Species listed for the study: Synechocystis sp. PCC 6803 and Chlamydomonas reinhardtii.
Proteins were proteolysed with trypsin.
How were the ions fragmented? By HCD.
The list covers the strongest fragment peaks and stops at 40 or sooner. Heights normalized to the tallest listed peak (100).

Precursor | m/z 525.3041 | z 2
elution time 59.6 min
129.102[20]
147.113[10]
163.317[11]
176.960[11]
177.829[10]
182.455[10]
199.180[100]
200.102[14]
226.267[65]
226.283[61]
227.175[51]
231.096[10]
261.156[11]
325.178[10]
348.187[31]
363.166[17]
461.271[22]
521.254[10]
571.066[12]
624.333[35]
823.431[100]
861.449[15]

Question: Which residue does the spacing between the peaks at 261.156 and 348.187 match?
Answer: A residue mass of 87.032, that of serine (S), matches the observed gap of 87.031.

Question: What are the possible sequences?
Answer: LLAQYLSNK
P(correct): 0.99
Lower-ranked matches: n/a

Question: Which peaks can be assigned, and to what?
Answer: y1-H2O (129.102); y1 (147.113); a2 (199.180); internal-AQ (200.102); b2 (227.175); y2 (261.156); y3 (348.187); internal-AQY (363.166); y4 (461.271); y5 (624.333); y7 (823.431)

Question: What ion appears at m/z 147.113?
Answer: For m/z 147.113, the assignment is y1: the last residue (K), charge 1+.

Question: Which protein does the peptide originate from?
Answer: Coatomer subunit epsilon (CHLRE_13g592450v5, A8IWB5, Chlamydomonas reinhardtii), residues 72 to 80.

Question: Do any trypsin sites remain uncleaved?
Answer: Zero missed sites.